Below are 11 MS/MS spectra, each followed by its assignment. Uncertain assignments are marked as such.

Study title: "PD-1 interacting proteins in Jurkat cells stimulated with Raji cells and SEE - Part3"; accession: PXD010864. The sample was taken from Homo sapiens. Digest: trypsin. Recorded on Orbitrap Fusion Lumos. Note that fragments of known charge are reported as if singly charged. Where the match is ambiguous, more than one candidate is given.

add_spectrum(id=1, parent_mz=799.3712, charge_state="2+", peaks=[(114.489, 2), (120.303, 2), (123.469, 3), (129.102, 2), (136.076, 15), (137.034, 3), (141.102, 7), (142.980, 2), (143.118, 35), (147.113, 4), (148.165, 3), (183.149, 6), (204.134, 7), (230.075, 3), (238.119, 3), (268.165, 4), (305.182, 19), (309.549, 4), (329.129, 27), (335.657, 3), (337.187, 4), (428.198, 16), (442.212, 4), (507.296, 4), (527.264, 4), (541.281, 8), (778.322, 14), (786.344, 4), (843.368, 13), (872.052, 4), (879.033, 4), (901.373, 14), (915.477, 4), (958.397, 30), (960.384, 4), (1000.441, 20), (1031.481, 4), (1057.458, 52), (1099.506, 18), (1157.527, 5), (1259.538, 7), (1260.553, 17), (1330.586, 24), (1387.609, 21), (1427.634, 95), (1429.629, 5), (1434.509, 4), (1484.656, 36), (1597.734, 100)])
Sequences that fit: {"[Carbamidomethyl]-LPAC[Carbamidomethyl]VVDC[Carbamidomethyl]GTGYTK": 0.70}
Ions assigned: 147.11: y1 +K, 786.34: y7, 901.37: y8 +D, 1000.44: y9 +V, 1099.51: y10 +V, 1259.54: y11 +C[Carbamidomethyl], 1330.59: y12 +A, 1427.63: y13 +P, 268.17: b2 +[Carbamidomethyl]-LP, 129.10: y1-H2O, 143.12: a1, 1597.73: prec, 329.13: PAC[Carbamidomethyl] internal, 428.20: PAC[Carbamidomethyl]V internal, 527.26: PAC[Carbamidomethyl]VV internal, 136.08: Imm-Y

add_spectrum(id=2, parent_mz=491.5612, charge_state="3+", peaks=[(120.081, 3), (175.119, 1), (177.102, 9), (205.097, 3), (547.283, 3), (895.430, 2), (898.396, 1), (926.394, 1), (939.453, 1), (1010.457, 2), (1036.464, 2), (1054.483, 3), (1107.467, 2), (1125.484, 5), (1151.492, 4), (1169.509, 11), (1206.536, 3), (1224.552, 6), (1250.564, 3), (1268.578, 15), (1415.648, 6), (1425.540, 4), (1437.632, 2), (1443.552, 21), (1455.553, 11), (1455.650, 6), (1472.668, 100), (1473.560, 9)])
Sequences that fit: {"GFVDDIIQPSSTR with a calcium ion in place of two protons (+37.947 Da); the site is not settled": 0.90}
Ions assigned: 175.12: y1 +R, 547.28: y5, 1054.48: y9, 1169.51: y10 +D, 1268.58: y11 +V, 1415.65: y12 +F, 205.10: b2 +GF, 926.39: b8, 1036.46: y9-H2O, 1151.49: y10-H2O, 1250.56: y11-H2O, 177.10: a2, 898.40: a8, 1472.67: prec, 120.08: Imm-F

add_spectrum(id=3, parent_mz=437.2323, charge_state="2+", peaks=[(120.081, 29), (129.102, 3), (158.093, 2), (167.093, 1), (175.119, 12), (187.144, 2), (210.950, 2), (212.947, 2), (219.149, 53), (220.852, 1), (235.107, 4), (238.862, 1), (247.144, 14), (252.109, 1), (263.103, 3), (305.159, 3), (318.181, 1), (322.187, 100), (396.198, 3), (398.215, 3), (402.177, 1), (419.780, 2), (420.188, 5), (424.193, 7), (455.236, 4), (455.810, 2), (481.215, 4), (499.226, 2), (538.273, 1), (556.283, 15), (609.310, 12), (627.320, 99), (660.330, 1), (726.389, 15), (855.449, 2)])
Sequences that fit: {"FVATGH[Carbamidomethyl]GK": 0.70}
Ions assigned: 398.22: y3 +H[Carbamidomethyl]GK, 455.24: y4 +G, 556.28: y5 +T, 627.32: y6 +A, 726.39: y7 +V, 247.14: b2 +FV, 318.18: b3 +A, 129.10: y1-H2O, 538.27: y5-H2O, 609.31: y6-H2O, 305.16: y6-H2O 2+, 219.15: a2, 252.11: GH[Carbamidomethyl] internal, 424.19: ATGH[Carbamidomethyl] internal, 120.08: Imm-F

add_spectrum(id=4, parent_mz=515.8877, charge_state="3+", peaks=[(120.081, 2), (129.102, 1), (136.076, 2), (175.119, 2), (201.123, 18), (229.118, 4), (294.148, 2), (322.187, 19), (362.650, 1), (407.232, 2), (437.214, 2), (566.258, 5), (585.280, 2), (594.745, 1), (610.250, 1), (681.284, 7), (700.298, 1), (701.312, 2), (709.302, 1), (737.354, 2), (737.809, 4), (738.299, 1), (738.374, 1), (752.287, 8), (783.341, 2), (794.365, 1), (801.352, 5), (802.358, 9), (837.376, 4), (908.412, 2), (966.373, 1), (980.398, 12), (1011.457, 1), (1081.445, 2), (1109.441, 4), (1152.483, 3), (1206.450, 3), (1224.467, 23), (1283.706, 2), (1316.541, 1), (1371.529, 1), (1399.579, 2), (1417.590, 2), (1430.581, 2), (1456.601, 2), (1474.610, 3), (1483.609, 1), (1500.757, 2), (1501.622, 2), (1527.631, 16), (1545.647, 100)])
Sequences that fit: {"AGTQIENIDEDFR plus a calcium ion in place of two protons (+37.947 Da), site not determined": 0.90}
Ions assigned: 175.12: y1 +R, 322.19: y2 +F, 437.21: y3 +D, 566.26: y4 +E, 681.28: y5 +D, 794.37: y6 +I, 908.41: y7 +N, 594.75: y9 2+ +IE[Cation:Ca], 1316.54: y10 +Q, 1417.59: y11 +T, 709.30: y11 2+, 1474.61: y12 +G, 737.81: y12 2+, 752.29: b7, 980.40: b9 +ID, 1109.44: b10 +E, 1224.47: b11 +D, 1371.53: b12 +F, 1399.58: y11-H2O, 700.30: y11-H2O 2+, 1456.60: y12-H2O, 1206.45: b11-H2O, 1081.45: a10, 1545.65: prec, 120.08: Imm-F

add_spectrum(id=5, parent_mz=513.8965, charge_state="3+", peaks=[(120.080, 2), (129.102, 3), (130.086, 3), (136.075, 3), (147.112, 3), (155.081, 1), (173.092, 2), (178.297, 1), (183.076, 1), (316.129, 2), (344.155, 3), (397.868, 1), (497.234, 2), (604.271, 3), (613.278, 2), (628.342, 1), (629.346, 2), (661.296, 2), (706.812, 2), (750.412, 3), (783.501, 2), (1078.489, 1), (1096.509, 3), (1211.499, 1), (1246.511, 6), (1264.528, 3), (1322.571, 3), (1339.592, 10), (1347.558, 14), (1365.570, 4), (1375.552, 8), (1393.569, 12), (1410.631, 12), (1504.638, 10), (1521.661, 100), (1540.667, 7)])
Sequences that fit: {"EANELQQWINEK + a calcium ion in place of two protons (+37.947 Da) (site open)": 0.40}
Ions assigned: 147.11: y1 +K, 613.28: y9 2+, 1339.59: y10 +N, 1410.63: y11 +A, 1264.53: b10, 1393.57: b11 +E, 129.10: y1-H2O, 130.09: y1-NH3, 604.27: y9-H2O 2+, 1322.57: y10-NH3, 661.30: y10-H2O 2+, 183.08: b2-H2O, 1246.51: b10-H2O, 1375.55: b11-H2O, 173.09: a2, 1365.57: a11

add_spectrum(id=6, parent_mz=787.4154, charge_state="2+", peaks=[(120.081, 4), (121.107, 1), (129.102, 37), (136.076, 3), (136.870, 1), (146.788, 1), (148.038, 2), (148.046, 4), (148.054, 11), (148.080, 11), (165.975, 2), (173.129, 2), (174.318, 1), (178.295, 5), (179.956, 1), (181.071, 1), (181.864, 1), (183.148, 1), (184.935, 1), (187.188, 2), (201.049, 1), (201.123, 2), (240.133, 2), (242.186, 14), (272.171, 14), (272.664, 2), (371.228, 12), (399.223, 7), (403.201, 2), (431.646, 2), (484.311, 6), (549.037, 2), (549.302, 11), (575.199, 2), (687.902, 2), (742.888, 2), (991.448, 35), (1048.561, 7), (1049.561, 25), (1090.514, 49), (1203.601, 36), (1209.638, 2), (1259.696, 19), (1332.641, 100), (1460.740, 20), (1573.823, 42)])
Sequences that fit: {"LKEIVTNFLAGFEA with a sodium ion in place of a proton (+21.982 Da); the site is not settled": 0.40}
Ions assigned: 991.45: y9, 1090.51: y10 +V, 1203.60: y11 +I, 1332.64: y12 +E, 1460.74: y13 +K, 242.19: b2 +LK, 371.23: b3 +E, 484.31: b4 +I, 742.89: b13 2+, 1573.82: prec, 173.13: VT-CO internal, 201.12: VT internal, 120.08: Imm-F

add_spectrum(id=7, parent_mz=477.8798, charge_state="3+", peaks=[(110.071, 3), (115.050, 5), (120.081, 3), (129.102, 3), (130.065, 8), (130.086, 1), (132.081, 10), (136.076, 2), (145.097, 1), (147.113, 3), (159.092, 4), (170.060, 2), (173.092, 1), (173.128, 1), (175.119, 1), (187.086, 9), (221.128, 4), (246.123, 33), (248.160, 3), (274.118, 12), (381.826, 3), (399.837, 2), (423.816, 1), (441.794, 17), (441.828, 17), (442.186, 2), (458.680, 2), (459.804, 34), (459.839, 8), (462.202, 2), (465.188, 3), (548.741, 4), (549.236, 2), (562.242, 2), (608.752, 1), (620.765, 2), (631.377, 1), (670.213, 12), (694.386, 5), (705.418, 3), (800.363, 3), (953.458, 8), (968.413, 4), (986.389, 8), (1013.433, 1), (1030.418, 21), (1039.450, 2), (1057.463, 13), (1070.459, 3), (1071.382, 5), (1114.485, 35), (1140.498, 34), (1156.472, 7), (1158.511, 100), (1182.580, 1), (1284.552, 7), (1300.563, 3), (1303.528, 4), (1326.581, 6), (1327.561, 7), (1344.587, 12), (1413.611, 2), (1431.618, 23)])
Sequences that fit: {"SWTAADMAAQITK with a calcium ion in place of two protons (+37.947 Da) (unlocalised)": 0.90}
Ions assigned: 147.11: y1 +K, 248.16: y2 +T, 631.38: y6, 1057.46: y10, 1158.51: y11 +T, 1344.59: y12 +W, 274.12: b2 +SW, 670.21: b6, 1071.38: b10, 129.10: y1-H2O, 130.09: y1-NH3, 968.41: y9-H2O, 1039.45: y10-H2O, 1140.50: y11-H2O, 1326.58: y12-H2O, 1327.56: y12-NH3, 246.12: a2, 1431.62: prec, 145.10: TA-CO internal, 173.09: TA internal, 159.09: Imm-W

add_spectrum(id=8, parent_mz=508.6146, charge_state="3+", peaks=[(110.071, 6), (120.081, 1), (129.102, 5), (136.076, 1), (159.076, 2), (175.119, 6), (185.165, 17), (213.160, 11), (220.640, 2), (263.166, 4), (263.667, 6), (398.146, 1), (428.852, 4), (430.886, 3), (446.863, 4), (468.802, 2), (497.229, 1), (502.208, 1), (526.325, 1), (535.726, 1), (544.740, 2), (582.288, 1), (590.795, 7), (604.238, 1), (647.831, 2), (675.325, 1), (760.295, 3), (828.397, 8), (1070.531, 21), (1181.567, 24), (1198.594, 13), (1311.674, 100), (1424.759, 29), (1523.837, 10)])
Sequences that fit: {"VLLQGK[Carbamidomethyl]GDSEHKR": 0.45, "VLLQGKGDSE[Carbamidomethyl]HKR": 0.10, "VLLQGKGD[Carbamidomethyl]SEHKR": 0.10, "VLLQGKGDSEH[Carbamidomethyl]KR": 0.05}
These differ only in where the modification sits.
Ions assigned for the leading candidate: 175.12: y1 +R, 220.64: y3 2+ +HK, 828.40: y7, 1070.53: y9 +GK[Carbamidomethyl], 1198.59: y10 +Q, 1311.67: y11 +L, 1424.76: y12 +L, 213.16: b2 +VL, 1181.57: y10-NH3, 590.80: y10-H2O 2+, 647.83: y11-NH3 2+, 185.17: a2, 1523.84: prec, 110.07: Imm-H

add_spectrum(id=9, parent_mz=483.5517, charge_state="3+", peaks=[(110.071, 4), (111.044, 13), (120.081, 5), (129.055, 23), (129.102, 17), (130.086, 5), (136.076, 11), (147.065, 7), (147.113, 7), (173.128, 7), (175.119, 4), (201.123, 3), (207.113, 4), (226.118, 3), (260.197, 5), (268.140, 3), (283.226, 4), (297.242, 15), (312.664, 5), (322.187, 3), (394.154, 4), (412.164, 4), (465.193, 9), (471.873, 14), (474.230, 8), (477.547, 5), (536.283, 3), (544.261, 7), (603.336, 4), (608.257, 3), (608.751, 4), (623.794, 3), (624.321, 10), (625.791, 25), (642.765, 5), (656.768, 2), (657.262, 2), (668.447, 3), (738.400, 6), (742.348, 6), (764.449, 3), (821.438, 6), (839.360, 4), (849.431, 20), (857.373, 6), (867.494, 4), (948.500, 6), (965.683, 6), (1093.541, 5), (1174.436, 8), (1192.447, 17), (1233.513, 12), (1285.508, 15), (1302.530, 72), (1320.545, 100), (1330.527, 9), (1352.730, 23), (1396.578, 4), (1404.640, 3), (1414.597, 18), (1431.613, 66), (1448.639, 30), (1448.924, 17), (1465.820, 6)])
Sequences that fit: no confident match

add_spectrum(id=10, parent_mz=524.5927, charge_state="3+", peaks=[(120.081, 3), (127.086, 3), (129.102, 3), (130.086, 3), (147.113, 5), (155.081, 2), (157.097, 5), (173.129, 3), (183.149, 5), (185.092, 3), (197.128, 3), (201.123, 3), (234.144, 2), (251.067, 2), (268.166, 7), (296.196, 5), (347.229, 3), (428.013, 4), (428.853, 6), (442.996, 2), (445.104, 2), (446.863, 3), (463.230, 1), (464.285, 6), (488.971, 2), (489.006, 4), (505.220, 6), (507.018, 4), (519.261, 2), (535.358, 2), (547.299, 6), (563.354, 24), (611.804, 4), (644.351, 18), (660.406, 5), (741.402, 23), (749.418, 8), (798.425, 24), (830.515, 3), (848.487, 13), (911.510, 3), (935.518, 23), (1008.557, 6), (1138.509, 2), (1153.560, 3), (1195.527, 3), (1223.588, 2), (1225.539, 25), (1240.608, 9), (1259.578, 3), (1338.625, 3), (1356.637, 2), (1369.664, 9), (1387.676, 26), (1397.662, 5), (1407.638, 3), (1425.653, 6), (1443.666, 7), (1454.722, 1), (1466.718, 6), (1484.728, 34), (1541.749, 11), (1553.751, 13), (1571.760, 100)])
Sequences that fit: {"SPFSVAVSPSLDLSK with a calcium ion in place of two protons (+37.947 Da); the site is not settled": 0.90}
Ions assigned: 147.11: y1 +K, 234.14: y2 +S, 347.23: y3 +L, 1240.61: y12, 1387.68: y13 +F, 463.23: y13 3+, 1484.73: y14 +P, 185.09: b2 +SP, 1225.54: b12, 1338.63: b13 +L, 1425.65: b14 +S, 129.10: y1-H2O, 130.09: y1-NH3, 1223.59: y12-NH3, 611.80: y12-H2O 2+, 1369.66: y13-H2O, 1466.72: y14-H2O, 1407.64: b14-H2O, 157.10: a2, 1397.66: a14, 1571.76: prec, 120.08: Imm-F

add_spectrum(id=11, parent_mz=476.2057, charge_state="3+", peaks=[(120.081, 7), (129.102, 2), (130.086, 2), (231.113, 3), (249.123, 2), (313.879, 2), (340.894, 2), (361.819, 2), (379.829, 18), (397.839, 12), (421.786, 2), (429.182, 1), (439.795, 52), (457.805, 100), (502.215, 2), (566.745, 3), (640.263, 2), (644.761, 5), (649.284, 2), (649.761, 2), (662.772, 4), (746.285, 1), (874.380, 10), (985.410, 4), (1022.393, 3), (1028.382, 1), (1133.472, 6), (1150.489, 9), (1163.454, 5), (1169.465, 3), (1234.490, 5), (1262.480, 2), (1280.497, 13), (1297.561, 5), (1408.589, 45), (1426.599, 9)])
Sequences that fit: {"EFFEIMPNYAK with a calcium ion in place of two protons (+37.947 Da) (unlocalised)": 0.40}
Ions assigned: 502.22: y8 2+, 1150.49: y9 +F, 1297.56: y10 +F, 649.28: y10 2+, 1280.50: b10, 129.10: y1-H2O, 130.09: y1-NH3, 985.41: y8-H2O, 1133.47: y9-NH3, 566.75: y9-H2O 2+, 1028.38: b8-H2O, 1262.48: b10-H2O, 249.12: a2, 1426.60: prec, 120.08: Imm-F